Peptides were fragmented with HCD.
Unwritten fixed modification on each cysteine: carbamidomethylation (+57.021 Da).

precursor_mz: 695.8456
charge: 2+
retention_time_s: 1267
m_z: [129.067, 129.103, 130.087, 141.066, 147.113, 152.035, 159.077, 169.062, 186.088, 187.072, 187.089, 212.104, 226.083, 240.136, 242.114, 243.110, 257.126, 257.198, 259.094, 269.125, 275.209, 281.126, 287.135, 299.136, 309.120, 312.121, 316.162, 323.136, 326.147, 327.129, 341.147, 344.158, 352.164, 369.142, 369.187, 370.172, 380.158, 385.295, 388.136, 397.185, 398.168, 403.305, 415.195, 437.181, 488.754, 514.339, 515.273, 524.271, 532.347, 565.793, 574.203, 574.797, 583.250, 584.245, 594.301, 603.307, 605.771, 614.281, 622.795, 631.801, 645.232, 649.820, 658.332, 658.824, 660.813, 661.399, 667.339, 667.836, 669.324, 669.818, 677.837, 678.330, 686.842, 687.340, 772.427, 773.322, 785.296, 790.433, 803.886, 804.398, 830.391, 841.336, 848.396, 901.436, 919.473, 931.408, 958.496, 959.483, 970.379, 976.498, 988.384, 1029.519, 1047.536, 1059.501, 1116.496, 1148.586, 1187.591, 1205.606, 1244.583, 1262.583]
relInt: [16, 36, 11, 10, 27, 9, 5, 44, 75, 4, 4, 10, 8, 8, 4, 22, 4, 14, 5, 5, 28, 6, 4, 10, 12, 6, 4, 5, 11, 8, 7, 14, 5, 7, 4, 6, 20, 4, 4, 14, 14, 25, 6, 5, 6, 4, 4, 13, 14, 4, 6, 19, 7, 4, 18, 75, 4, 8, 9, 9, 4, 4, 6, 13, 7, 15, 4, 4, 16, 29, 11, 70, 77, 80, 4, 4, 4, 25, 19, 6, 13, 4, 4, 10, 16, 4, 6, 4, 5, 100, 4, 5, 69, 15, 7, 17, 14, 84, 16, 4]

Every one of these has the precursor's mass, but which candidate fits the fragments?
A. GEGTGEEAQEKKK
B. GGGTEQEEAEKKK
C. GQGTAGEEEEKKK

Answer: C
The matched b and y ions number 10 for A, 9 for B and 22 for C.

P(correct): 99%
Peak identities:
129.067,int AG
129.103,y1-H2O
130.087,y1-NH3
141.066,int GT-H2O
147.113,y1
159.077,int GT
169.062,b2-NH3
186.088,b2
187.072,int GE
187.089,b2 isotope
226.083,b3-NH3
243.110,b3
257.198,y2-H2O
259.094,int EE
269.125,int QGT-H2O
275.209,y2
287.135,int QGT
316.162,a4
326.147,b4-H2O
327.129,b4-NH3
344.158,b4
385.295,y3-H2O
388.136,int EEE
397.185,b5-H2O
398.168,b5-NH3
403.305,y3
415.195,b5
488.754,y8++
514.339,y4-H2O
524.271,y9++
532.347,y4
565.793,y10-H2O++
574.797,y10++
583.250,b7-H2O
594.301,y11-H2O++
603.307,y11++
614.281,b12-NH3++
622.795,b12++
658.332,y12-H2O++
658.824,y12-NH3++
667.339,y12++
667.836,y12++ isotope
686.842,prec-H2O++
687.340,prec-NH3++
772.427,y6-H2O
790.433,y6
841.336,b9-H2O
919.473,y7
958.496,y8-H2O
970.379,b10-H2O
976.498,y8
988.384,b10
1029.519,y9-H2O
1047.536,y9
1148.586,y10
1187.591,y11-H2O
1205.606,y11
1244.583,b12